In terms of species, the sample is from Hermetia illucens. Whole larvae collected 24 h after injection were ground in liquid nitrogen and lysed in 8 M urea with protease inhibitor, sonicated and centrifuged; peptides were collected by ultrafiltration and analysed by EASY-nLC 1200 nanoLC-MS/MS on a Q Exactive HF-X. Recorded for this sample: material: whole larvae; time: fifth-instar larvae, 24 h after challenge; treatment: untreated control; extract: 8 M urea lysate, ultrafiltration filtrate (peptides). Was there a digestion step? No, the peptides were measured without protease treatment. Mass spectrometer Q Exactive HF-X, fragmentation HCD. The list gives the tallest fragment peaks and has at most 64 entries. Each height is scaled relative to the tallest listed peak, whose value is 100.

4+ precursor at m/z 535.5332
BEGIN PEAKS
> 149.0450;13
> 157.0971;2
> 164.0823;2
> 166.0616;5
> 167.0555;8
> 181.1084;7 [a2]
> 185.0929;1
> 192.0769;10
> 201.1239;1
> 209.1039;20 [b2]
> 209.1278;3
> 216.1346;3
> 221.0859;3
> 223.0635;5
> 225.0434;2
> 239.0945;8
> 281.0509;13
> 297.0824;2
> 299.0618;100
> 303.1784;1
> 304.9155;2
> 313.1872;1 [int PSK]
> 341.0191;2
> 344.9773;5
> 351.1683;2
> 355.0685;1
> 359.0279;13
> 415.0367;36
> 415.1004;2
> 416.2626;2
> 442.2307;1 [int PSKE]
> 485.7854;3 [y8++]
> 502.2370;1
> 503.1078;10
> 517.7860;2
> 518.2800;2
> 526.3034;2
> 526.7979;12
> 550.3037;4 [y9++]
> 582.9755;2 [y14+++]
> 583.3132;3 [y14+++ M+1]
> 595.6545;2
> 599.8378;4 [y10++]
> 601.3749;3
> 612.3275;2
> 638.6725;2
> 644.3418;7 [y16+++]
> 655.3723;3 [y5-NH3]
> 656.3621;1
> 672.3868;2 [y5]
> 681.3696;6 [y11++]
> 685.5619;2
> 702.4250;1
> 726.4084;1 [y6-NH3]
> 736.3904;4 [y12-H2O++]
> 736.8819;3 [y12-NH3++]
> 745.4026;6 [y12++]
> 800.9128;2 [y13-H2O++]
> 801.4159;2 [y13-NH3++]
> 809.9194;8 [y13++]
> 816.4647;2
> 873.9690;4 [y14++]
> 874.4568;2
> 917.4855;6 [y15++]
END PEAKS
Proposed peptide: AHPSKEQYVEQVAPPRRF
Estimated probability: 99%
Close rivals: n/a
Molecular formula: C96H147N29O27
Calculated monoisotopic mass: 2138.1021 Da
Mass error: +0.7 ppm
Matched intensity: 25%
Backbone bonds with an ion: 10 of 17
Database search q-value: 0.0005
Protein match: Uncharacterized protein (HERILL_LOCUS5475, A0A7R8YSD0)
Protein positions: 107-124
Order not shown by the fragments: A1-H2, Q11-A13, P14-F18